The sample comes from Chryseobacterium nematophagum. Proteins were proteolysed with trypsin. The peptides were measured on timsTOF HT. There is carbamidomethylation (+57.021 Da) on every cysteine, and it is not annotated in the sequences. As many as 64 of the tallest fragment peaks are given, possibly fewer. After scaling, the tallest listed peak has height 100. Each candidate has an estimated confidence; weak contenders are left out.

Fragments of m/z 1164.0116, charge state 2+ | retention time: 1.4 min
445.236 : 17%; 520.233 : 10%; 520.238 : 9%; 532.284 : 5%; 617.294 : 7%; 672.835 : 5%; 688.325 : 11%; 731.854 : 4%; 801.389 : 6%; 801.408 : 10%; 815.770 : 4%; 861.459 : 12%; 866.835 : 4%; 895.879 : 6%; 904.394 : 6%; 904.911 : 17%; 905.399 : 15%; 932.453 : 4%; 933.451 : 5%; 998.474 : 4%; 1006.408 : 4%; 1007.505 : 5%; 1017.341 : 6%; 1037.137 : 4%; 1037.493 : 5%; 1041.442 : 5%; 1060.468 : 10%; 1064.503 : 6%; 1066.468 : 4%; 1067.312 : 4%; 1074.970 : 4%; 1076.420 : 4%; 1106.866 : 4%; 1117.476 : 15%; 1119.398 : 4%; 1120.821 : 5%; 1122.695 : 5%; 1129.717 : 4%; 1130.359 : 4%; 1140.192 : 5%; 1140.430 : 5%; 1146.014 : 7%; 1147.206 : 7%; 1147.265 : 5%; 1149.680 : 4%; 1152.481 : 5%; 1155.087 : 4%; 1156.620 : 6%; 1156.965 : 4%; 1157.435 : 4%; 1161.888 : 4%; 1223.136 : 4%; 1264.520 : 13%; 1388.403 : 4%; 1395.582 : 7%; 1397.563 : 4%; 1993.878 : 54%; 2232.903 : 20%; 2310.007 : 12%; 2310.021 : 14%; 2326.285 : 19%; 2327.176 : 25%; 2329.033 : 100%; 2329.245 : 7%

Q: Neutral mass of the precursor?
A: It comes to 2326.009 Da, via (m/z − 1.00728) × 2.

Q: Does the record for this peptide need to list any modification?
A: None.

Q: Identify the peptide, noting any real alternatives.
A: FWWPALMMFGPNDDSSPNSK 99%

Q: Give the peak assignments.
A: y4 445.236 | y10 1060.468 | y11 +G 1117.476 | y12 +F 1264.520 | y13 +M 1395.582 | y17²⁺ 904.394 | y18 +W 1993.878 | b3 +FWW 520.233 | b4 +P 617.294 | b5 +A 688.325 | b6 +L 801.408 | b7 +M 932.453 | y17-NH3²⁺ 895.879 | b7+i 933.451

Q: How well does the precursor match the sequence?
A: We calculate m/z 1164.0166, so the error is -4.3 ppm.

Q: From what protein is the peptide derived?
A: 1,2-phenylacetyl-CoA epoxidase subunit A (D1632_04560, A0A3M7LD54), residues 191 to 210 (shared; other genes: 1).

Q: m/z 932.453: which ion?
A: It is b7 at m/z 932.453: the first 7 residues (FWWPALM), charge 1+.